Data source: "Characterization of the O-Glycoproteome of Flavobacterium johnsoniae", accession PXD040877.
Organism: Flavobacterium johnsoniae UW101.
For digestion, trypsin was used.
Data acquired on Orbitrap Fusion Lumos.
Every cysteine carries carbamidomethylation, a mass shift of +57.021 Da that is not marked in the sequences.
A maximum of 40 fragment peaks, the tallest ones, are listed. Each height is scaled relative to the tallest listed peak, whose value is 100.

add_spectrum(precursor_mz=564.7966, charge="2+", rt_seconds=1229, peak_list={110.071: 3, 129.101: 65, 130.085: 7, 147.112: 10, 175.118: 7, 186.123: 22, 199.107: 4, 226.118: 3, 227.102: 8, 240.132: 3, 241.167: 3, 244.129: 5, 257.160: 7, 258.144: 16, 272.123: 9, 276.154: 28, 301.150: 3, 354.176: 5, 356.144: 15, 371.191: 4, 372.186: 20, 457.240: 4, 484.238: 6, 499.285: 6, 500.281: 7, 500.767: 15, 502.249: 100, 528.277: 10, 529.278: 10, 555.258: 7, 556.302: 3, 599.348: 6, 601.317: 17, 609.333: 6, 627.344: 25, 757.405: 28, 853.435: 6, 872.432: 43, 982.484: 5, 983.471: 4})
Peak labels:
- 147.112: y(1)+ +K
- 276.154: y(2)+ +E
- 502.249: y(4)+ +PE
- 601.317: y(5)+ +V
- 757.405: y(7)+ +GV
- 872.432: y(8)+ +D
- 500.767: y(9)++ +K
- 529.278: y(10)++ +G
- 257.160: b(3)+ +AGK
- 372.186: b(4)+ +D
- 528.277: b(6)+ +GV
- 627.344: b(7)+ +V
- 853.435: b(9)+ +PE
- 982.484: b(10)+ +E
- 129.101: y(1)-H2O+
- 130.085: y(1)-NH3+
- 258.144: y(2)-H2O+
- 484.238: y(4)-H2O+
- 240.132: b(3)-NH3+
- 354.176: b(4)-H2O+
- 609.333: b(7)-H2O+
- 500.281: a(6)+
- 599.348: a(7)+
- 186.123: internal GK
- 199.107: internal PE-CO
- 227.102: internal PE
- 244.129: internal KD
- 272.123: internal DGV
- 301.150: internal GKD
- 356.144: internal PEE
- 371.191: internal DGVV
Best match: AGKDGVVPEEK (very strong)
PTMs: none
Monoisotopic mass: 1127.5823 Da
Precursor error: -3.2 ppm
Intensity explained: 93%
Source protein: GldJ (gldJ, A5FJM9)
Position in protein: 241-251
Measured neutral mass: 1127.579 Da
Order not fixed by the main ion series: G5-V6, P8-E9